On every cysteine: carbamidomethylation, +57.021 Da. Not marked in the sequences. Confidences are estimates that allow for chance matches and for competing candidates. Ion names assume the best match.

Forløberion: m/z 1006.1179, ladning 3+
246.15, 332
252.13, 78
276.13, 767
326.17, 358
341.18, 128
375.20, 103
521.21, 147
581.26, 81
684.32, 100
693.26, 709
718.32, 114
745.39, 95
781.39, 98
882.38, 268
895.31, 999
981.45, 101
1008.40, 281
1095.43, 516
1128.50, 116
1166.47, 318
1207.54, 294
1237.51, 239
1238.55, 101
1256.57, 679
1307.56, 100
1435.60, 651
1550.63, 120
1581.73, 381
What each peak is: 246.15 is y2+ +AR, 521.21 is y4+ +CD, 693.26 is y6+ +GD, 895.31 is y8+ +SD, 1008.40 is y9+ +I, 1095.43 is y10+ +S, 1166.47 is y11+ +A, 1237.51 is y12+ +A, 1435.60 is y14+ +PT, 1550.63 is y15+ +D, 276.13 is b2+ +FQ, 375.20 is b3+ +V, 781.39 is b7+, 1256.57 is b11+, 1581.73 is b14+ +PLD, 1238.55 is b11-H2O+, 326.17 is int PLD, 341.18 is int PTAA
Top candidate: FQVPTAHSEMQPLDPTAASISDGDCDAR, probability 0.99
PTMs: only the fixed ones; Chemical formula: C125H194N36O47S2; Theoretical neutral mass: 3015.3338 Da; Error: -0.7 ppm; Backbone bonds with an ion: 14 of 27; Protein match: Family with sequence similarity 219 member A (FAM219A, F7HCD2); Protein positions: 8-35; Neutral mass: 3015.332 Da

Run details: Organisms in this study: Macaca mulatta and Rattus norvegicus. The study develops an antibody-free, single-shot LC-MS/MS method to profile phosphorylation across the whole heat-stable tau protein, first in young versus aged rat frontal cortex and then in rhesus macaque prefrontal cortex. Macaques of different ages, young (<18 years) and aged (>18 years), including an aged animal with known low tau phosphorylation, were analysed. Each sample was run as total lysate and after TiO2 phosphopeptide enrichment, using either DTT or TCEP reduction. The sample: material: dorsolateral prefrontal cortex; time: 15.5 years of age; age group: young; extract: heat-stable fraction, total lysate (unenriched). enzyme=trypsin. What were the spectra measured on? Q Exactive.